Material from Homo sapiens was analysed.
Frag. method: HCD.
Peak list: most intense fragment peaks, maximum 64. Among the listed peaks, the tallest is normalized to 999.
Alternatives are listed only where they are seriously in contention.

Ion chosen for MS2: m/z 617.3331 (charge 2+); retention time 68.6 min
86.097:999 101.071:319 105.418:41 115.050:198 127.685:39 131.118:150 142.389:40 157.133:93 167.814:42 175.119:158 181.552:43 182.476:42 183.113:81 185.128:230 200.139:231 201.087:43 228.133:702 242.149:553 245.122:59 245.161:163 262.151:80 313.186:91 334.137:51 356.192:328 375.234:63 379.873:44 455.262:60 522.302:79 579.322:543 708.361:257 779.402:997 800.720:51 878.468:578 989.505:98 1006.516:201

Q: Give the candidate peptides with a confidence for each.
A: [Carbamyl]-ALQVAEGFISR, 99%

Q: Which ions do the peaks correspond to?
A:
86.10,L/I immonium
101.07,Q immonium
115.05,b1
175.12,y1
200.14,a2
201.09,int AE
228.13,b2
242.15,int LQ
245.12,y2-NH3
262.15,y2
334.14,int EGF
356.19,b3
375.23,y3
455.26,b4
522.30,y4
579.32,y5
708.36,y6
779.40,y7
878.47,y8
989.51,y9-NH3
1006.52,y9

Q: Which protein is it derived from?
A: Macrophage-capping protein (CAPG, P40121), residues 309 to 319.

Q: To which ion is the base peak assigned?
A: m/z: 86.097 | Ion: L/I immonium | Description: the immonium ion of leucine or isoleucine

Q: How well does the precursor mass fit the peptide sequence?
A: Calculated m/z 617.3329 implies an error of +0.3 ppm.